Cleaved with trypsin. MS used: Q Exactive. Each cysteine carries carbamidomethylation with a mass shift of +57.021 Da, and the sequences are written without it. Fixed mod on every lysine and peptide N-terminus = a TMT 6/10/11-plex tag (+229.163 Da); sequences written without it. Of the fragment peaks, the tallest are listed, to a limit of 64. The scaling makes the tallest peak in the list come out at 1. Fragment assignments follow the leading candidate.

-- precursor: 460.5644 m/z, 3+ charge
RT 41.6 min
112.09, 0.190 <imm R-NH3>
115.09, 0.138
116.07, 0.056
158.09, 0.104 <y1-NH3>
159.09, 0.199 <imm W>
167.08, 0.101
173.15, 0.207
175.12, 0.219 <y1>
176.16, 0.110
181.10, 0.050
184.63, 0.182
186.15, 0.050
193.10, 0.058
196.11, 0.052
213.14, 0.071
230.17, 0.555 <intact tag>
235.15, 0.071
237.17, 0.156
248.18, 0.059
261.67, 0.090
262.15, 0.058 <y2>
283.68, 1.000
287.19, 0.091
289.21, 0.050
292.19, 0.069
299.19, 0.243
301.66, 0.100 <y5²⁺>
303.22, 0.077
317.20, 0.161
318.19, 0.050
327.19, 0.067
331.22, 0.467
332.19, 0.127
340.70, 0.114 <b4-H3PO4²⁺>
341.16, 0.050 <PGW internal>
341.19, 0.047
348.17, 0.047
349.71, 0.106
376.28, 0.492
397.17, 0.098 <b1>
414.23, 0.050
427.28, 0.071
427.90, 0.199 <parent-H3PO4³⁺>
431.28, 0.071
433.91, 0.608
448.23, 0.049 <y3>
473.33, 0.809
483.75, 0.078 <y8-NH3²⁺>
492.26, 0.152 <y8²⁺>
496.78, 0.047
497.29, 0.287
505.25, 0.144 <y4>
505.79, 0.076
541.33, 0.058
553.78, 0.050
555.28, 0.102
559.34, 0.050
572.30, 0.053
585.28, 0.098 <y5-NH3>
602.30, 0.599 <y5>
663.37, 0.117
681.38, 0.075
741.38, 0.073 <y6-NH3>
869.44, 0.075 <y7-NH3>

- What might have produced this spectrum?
  S(+79.97)PQRPGWSR
Estimated confidence: confident
Runners-up: none

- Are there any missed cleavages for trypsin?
  Zero missed sites.